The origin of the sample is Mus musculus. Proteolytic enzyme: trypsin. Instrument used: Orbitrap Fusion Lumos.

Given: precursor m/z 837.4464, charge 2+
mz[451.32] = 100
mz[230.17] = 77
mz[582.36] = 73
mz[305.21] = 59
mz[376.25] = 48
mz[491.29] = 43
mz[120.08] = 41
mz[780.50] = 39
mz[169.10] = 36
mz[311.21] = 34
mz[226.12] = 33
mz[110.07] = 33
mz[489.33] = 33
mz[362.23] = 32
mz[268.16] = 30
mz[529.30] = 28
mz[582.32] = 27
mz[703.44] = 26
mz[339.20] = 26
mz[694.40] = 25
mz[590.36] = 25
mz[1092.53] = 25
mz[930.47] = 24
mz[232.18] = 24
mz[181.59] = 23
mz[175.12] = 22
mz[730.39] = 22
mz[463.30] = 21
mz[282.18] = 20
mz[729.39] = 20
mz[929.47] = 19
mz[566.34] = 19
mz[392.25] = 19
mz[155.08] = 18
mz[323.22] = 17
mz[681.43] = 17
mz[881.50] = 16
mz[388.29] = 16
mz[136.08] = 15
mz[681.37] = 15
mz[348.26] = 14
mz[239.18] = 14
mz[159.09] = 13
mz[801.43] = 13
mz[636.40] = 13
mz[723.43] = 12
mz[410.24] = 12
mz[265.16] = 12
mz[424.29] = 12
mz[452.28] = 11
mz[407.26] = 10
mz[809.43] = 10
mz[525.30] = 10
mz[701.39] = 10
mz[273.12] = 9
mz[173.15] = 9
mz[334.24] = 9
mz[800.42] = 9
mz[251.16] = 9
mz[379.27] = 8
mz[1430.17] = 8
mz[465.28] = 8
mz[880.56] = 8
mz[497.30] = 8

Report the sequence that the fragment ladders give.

Precursor at m/z 837.4464 and 2+, hence neutral mass 1672.878 Da.

b ladder, starting at 1.007 for a proton, read from the N-terminus:
b1 362.23: +361.22 = G with the terminal +304.21
b2 525.30: +163.07 = Y
b3 582.32: +57.02 = G
b4 729.39: +147.07 = F
b5 800.42: +71.03 = A
b6 929.47: +129.05 = E
b7 1092.53: +163.06 = Y
(MH+ - H2O) less the final b ion: 563.34 = a gap that may be K(+304.21) + M (this step gives no order)

What the steps support is [+304.2071]-GYGFAEY<gap 563.34>; they leave the rest open.

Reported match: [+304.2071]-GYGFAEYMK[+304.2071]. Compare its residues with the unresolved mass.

The gap of 563.34 is MK[+304.2071], calculated 563.343.
The peptide's calculated mass is 1672.878 Da.

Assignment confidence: 0.99
Matched peaks:
120.08 immonium F
136.08 immonium Y
305.21 whole tag
334.24 a(1)
362.23 b(1)
451.32 y(1)
497.30 a(2)
525.30 b(2)
582.32 b(3)
582.36 y(2)
701.39 a(4)
729.39 b(4)
800.42 b(5)
929.47 b(6)
1092.53 b(7)